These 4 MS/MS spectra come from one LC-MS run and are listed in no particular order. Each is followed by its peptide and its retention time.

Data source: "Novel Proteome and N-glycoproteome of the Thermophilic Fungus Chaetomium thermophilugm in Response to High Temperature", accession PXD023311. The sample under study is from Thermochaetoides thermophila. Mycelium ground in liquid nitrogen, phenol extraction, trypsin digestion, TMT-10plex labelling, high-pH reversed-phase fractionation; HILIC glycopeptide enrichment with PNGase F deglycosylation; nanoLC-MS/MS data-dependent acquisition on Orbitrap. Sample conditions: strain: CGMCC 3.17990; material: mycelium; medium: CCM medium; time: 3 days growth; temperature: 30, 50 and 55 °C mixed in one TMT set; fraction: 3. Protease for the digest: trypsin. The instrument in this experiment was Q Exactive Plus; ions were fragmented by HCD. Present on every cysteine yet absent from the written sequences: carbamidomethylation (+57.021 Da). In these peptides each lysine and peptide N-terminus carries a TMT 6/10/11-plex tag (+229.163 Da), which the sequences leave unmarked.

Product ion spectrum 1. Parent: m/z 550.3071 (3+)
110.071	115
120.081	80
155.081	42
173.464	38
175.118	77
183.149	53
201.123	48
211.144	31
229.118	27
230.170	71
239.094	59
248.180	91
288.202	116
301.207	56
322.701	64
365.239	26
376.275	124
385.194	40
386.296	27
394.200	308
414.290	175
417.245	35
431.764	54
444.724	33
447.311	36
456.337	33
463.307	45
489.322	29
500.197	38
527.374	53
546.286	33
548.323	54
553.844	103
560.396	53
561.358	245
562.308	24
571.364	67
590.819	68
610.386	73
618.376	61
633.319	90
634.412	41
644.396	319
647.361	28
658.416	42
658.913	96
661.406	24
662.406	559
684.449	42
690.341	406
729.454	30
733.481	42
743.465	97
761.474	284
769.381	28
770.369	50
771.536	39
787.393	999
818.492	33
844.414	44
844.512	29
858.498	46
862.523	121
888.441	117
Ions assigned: y1+ +R at 175.118; y2+ +I at 288.202; y3+ +Q(+0.98) at 417.245; y4+ +E at 546.286; y5+ +S at 633.319; y6+ +G at 690.341; y7+ +P at 787.393; y7++ at 394.200; y8+ +T at 888.441; y8++ at 444.724; b1+ +A at 301.207; b2+ +I at 414.290; b3+ +F at 561.358; b4+ +T at 662.406; b5+ +V at 761.474; b6+ +T at 862.523; y7-H2O+ at 769.381; y7-NH3+ at 770.369; y7-H2O++ at 385.194; b4-H2O+ at 644.396; b5-H2O+ at 743.465; b6-H2O+ at 844.512; a2+ at 386.296; a4+ at 634.412; a5+ at 733.481; PG internal at 155.081; TV internal at 201.123; PGSEQ(+0.98) internal at 500.197; imm. F at 120.081; whole tag at 230.170
Peptide matches:
1. AIFTVTPGSEQ(+0.98)IR [99%]
Recorded at 24.8 min

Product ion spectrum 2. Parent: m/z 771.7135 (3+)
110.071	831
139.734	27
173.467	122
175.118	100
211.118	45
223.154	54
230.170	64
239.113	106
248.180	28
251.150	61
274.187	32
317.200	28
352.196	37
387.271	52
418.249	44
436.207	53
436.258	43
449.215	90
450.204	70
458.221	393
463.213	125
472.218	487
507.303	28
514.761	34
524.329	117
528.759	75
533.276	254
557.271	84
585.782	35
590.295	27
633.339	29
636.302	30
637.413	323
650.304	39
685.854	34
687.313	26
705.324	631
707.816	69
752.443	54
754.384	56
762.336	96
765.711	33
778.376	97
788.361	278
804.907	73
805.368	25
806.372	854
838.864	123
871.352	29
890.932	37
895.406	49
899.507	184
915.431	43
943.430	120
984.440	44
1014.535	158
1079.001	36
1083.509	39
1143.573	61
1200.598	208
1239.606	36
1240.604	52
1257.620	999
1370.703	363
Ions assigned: y1+ +R at 175.118; y2+ +V at 274.187; y3+ +L at 387.271; y4+ +H at 524.329; y5+ +I at 637.413; y6+ +D at 752.443; y7+ +F at 899.507; y8+ +D at 1014.535; y9+ +E at 1143.573; y10+ +G at 1200.598; y11+ +G at 1257.620; y12+ +L at 1370.703; y12++ at 685.854; y13++ +H at 754.384; y14++ +T at 804.907; y16++ +GD at 890.932; b1+ +S at 317.200; b2+ +T at 418.249; b3+ +N(+0.98) at 533.276; b4+ +G at 590.295; b5+ +D at 705.324; b6+ +T at 806.372; b7+ +H at 943.430; b7++ at 472.218; b8++ +L at 528.759; b9++ +G at 557.271; b10++ +G at 585.782; b11++ +E at 650.304; b12++ +D at 707.816; b14++ +FD at 838.864; b15++ +I at 895.406; y4-NH3+ at 507.303; y11-H2O+ at 1239.606; y11-NH3+ at 1240.604; b5-H2O+ at 687.313; b6-H2O+ at 788.361; b7-H2O++ at 463.213; a6+ at 778.376; a7+ at 915.431; precursor-H2O+++ at 765.711; TH-CO internal at 211.118; HL-CO internal at 223.154; TH internal at 239.113; HL internal at 251.150; THL internal at 352.196; imm. H at 110.071; whole tag at 230.170
Peptide matches:
1. STN(+0.98)GDTHLGGEDFDIHLVR [99%]
Recorded at 21.3 min

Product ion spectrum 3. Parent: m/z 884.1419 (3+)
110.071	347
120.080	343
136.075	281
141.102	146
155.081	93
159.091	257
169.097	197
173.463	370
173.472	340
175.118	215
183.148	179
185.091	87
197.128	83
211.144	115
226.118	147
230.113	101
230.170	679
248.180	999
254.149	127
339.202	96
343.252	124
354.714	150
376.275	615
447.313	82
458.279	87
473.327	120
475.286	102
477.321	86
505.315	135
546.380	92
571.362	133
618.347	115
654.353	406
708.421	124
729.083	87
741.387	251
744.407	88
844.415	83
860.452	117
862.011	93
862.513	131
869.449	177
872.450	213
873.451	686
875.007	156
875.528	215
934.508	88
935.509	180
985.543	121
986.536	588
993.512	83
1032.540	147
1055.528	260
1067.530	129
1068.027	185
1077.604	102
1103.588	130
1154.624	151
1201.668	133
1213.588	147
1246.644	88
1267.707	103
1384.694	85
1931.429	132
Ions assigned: y1+ +R at 175.118; y6+ at 654.353; y7+ +S at 741.387; y8+ +Q at 869.449; y9+ +W at 1055.528; y11+ +GT at 1213.588; b1+ +L at 343.252; b2+ +N(+0.98) at 458.279; b5+ +TGQ at 744.407; b6+ +E at 873.451; b7+ +I at 986.536; b9+ +PA at 1154.624; b10+ +I at 1267.707; PAIG internal at 339.202; imm. W at 159.091; whole tag at 230.170
Peptide matches:
1. LN(+0.98)TGQEIPAIGLGTWQSPPGEVR [98%]
Recorded at 31.4 min

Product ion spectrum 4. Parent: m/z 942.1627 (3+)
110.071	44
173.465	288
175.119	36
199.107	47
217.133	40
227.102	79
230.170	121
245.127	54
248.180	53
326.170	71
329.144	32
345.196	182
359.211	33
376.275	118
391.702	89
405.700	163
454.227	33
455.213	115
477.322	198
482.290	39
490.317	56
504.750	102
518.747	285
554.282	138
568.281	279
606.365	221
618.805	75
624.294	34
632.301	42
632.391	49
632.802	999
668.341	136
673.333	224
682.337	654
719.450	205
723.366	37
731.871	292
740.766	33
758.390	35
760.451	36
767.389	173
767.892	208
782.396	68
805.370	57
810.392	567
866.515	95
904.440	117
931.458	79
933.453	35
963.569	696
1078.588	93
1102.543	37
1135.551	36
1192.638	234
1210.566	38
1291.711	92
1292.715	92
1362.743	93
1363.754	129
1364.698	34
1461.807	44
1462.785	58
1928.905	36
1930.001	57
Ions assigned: y1+ +K at 376.275; y2+ +T at 477.322; y3+ +E at 606.365; y4+ +I at 719.450; y5+ +F at 866.515; y6+ +P at 963.569; y6++ at 482.290; y7+ +D at 1078.588; y8+ +N at 1192.638; y9+ +V at 1291.711; y10+ +A at 1362.743; y11+ +V at 1461.807; b1+ +N(+0.98) at 345.196; b4+ +AQE at 673.333; b5+ +H at 810.392; b5++ at 405.700; b6++ +P at 454.227; b7++ +E at 518.747; b8+ +V at 1135.551; b8++ at 568.281; b9++ +E at 632.802; b10++ +V at 682.337; b11++ +V at 731.871; b12++ +A at 767.389; b15++ +VND at 931.458; b9-NH3++ at 624.294; b12-H2O++ at 758.390; a5+ at 782.396; PE-CO internal at 199.107; PF-CO internal at 217.133; PE internal at 227.102; PF internal at 245.127; PEV internal at 326.170; AQE internal at 329.144; PEVE internal at 455.213; PEVEV internal at 554.282; imm. H at 110.071; whole tag at 230.170; b12++ isotope at 767.892; y9+ isotope at 1292.715; y10+ isotope at 1363.754
Peptide matches:
1. N(+0.98)AQEHPEVEVVAVNDPFIETK [98%]
Recorded at 26.8 min